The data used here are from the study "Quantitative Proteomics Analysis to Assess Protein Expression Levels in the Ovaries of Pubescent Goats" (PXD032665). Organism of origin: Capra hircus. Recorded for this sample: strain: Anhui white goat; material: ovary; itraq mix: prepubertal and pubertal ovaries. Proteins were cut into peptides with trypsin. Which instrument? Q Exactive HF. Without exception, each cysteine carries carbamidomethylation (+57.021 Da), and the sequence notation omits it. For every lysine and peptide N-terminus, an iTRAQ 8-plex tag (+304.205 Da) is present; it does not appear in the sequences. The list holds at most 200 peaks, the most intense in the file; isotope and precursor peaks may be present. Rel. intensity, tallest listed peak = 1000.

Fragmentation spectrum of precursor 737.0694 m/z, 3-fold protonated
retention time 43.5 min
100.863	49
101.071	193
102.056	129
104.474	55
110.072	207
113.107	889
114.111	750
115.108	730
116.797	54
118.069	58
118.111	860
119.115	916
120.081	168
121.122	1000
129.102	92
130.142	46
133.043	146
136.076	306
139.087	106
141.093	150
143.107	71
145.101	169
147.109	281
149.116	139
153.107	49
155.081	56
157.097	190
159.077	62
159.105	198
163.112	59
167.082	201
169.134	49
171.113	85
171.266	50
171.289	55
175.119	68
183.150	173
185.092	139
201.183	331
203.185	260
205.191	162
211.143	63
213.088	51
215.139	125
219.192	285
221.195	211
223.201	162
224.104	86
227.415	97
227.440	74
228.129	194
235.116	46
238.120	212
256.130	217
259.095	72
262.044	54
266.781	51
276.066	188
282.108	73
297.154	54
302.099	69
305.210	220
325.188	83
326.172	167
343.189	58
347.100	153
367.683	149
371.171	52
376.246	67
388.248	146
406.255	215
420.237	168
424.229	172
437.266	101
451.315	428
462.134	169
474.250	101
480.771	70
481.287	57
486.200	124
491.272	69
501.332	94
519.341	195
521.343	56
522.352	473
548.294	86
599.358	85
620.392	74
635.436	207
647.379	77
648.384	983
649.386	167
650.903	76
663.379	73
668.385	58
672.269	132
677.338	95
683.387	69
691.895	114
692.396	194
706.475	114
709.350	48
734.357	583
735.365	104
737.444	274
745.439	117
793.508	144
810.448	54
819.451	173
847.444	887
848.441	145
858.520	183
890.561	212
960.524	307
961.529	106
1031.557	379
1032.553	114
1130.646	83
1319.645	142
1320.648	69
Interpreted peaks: 451.315 [y1] | 522.352 [y2] | 635.436 [y3] | 706.475 [y4] | 793.508 [y5] | 890.561 [y6] | 406.255 [b1] | 519.341 [b2] | 648.384 [b3] | 745.439 [b4] | 858.520 [b5] | 1319.645 [b9] | 388.248 [y5-H2O²⁺] | 437.266 [y6-NH3²⁺] | 501.332 [b2-H2O] | 620.392 [a3] | 238.120 [int. PSA-H2O] | 256.130 [int. PSA] | 302.099 [int. DAD] | 347.100 [int. CDA] | 371.171 [int. PIC] | 486.200 [int. PICD] | 102.056 [Imm-E] | 133.043 [Imm-C(cam)] | 305.210 [cleaved tag] | 113.107 [reporter] | 114.111 [reporter] | 115.108 [reporter] | 118.111 [reporter] | 119.115 [reporter] | 121.122 [reporter] | 649.386 [b3 isotope] | 1320.648 [b9 isotope]
Proposed peptide: TLEPICDADPSALAK
Estimated probability: 0.99
Elemental formula: C82[13C]14H161N23[15N]2O31S | Calculated mass: 2208.1921 Da | Precursor mass error: -2.6 ppm | Matched intensity: 47% | Measured neutral mass: 2208.186 Da | Order not fixed by the main ion series: C6-D9